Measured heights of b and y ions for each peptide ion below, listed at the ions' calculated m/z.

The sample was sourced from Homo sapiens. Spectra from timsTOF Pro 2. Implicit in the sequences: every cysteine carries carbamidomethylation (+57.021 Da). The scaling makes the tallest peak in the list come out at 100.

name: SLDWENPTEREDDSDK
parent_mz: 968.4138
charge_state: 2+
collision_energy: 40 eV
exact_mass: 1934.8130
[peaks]
262.140 = 55 y2+
349.172 = 66 y3+
464.199 = 100 y4+
631.272 = 87 b5+
745.315 = 79 b6+

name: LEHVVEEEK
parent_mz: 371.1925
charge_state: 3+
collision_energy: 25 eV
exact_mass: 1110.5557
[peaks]
380.193 = 77 b3+
405.198 = 71 y3+
479.261 = 20 b4+
499.743 = 100 y8++
534.241 = 21 y4+
732.377 = 38 y6+

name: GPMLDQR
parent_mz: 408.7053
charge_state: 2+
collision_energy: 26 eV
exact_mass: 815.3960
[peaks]
286.122 = 12 b3+
303.178 = 49 y2+
399.206 = 20 b4+
418.204 = 29 y3+
531.289 = 92 y4+
662.329 = 100 y5+

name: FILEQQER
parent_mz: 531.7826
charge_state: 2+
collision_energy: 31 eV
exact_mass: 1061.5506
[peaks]
261.160 = 10 b2+
304.162 = 23 y2+
374.244 = 15 b3+
432.220 = 30 y3+
560.279 = 37 y4+
631.345 = 21 b5+
689.321 = 32 y5+
802.405 = 100 y6+
915.489 = 27 y7+

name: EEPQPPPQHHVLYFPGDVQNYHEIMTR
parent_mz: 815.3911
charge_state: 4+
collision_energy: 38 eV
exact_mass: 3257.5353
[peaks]
259.092 = 85 b2+
393.700 = 100 y6++
475.232 = 92 y7++
484.204 = 34 b4+
520.291 = 14 y4+
532.253 = 88 y8++
596.282 = 67 y9++
645.817 = 75 y10++
649.334 = 36 y5+
695.349 = 49 b12++
703.330 = 14 y11++
731.841 = 75 y12++
775.362 = 33 b7+
776.881 = 73 b13++
780.367 = 71 y13++
786.393 = 82 y6+
853.901 = 64 y14++
927.452 = 93 b16++
935.433 = 42 y15++
991.975 = 69 y16++
1063.499 = 33 y8+
1191.557 = 15 y9+
1291.124 = 53 y21++

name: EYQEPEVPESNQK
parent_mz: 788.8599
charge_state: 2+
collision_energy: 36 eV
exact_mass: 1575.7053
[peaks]
421.172 = 29 b3+
476.246 = 54 y4+
550.214 = 100 b4+
647.267 = 33 b5+
702.342 = 75 y6+
776.310 = 30 b6+
801.410 = 36 y7+
1027.505 = 32 y9+

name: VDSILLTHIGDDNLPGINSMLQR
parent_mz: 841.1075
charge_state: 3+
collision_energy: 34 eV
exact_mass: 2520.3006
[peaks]
215.103 = 15 b2+
302.135 = 33 b3+
303.178 = 26 y2+
415.219 = 25 b4+
416.262 = 32 y3+
508.271 = 100 y9++
528.303 = 27 b5+
547.302 = 46 y4+
564.813 = 29 y10++
582.817 = 27 b11++
634.334 = 23 y5+
640.330 = 30 b12++
641.387 = 6 b6+
697.352 = 57 b13++
748.377 = 25 y6+
753.894 = 51 b14++
765.372 = 27 y14++
802.420 = 6 b15++
830.931 = 33 b16++
861.461 = 15 y7+
887.473 = 25 b17++
918.483 = 6 y8+
940.968 = 26 y17++
992.578 = 13 b9+
997.510 = 22 y18++
1015.535 = 32 y9+
1054.052 = 29 y19++
1128.619 = 15 y10+
1506.780 = 6 b14+

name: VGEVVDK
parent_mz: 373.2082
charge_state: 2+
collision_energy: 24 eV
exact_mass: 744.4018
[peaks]
262.140 = 100 y2+
286.140 = 18 b3+
361.208 = 68 y3+
589.319 = 46 y5+
646.341 = 98 y6+

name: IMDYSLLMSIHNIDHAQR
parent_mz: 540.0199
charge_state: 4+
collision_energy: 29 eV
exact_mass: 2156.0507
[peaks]
256.140 = 100 y4++
303.178 = 22 y2+
360.159 = 32 b3+
374.215 = 42 y3+
427.217 = 23 y7++
495.747 = 78 y8++
511.274 = 12 y4+
523.222 = 12 b4+
595.805 = 40 y10++
610.254 = 23 b5+
626.300 = 64 y5+
652.823 = 62 b11++
661.325 = 38 y11++
717.867 = 77 y12++
723.338 = 24 b6+
739.385 = 13 y6+
774.409 = 51 y13++
817.925 = 62 y14++
836.422 = 42 b7+
853.427 = 38 y7+
990.486 = 19 y8+
1190.603 = 36 y10+

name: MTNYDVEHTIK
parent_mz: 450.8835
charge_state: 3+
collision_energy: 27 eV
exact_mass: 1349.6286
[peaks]
233.095 = 23 b2+
260.197 = 55 y2+
347.138 = 85 b3+
361.245 = 46 y3+
363.711 = 50 y6++
421.224 = 31 y7++
498.303 = 76 y4+
502.756 = 26 y8++
559.777 = 24 y9++
602.769 = 21 b10++
610.301 = 39 y10++
625.229 = 14 b5+
627.346 = 96 y5+
726.414 = 100 y6+
841.441 = 65 y7+
1004.505 = 19 y8+
1118.548 = 6 y9+

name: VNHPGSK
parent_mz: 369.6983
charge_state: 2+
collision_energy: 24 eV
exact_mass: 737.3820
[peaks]
234.145 = 96 y2+
291.166 = 54 y3+
351.178 = 79 b3+
388.219 = 100 y4+
505.252 = 20 b5+
525.278 = 44 y5+
592.284 = 20 b6+
639.321 = 40 y6+

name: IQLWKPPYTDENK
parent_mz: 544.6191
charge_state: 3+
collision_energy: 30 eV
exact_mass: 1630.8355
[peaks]
242.150 = 100 b2+
261.156 = 62 y2+
385.172 = 53 y6++
390.198 = 29 y3+
433.698 = 85 y7++
482.225 = 94 y8++
505.225 = 65 y4+
541.313 = 14 b4+
546.272 = 69 y9++
564.316 = 64 b9++
606.273 = 70 y5+
669.408 = 34 b5+
769.336 = 66 y6+
866.389 = 31 y7+
963.442 = 49 y8+
1091.537 = 12 y9+
1277.616 = 28 y10+

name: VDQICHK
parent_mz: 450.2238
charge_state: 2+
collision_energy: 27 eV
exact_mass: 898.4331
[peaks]
284.172 = 46 y2+
444.202 = 39 y3+
557.286 = 41 y4+
616.276 = 65 b5+
685.345 = 61 y5+
800.372 = 100 y6+

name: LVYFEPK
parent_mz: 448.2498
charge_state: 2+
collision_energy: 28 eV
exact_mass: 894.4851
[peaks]
244.166 = 100 y2+
520.277 = 17 y4+
683.340 = 59 y5+
749.387 = 76 b6+
782.408 = 19 y6+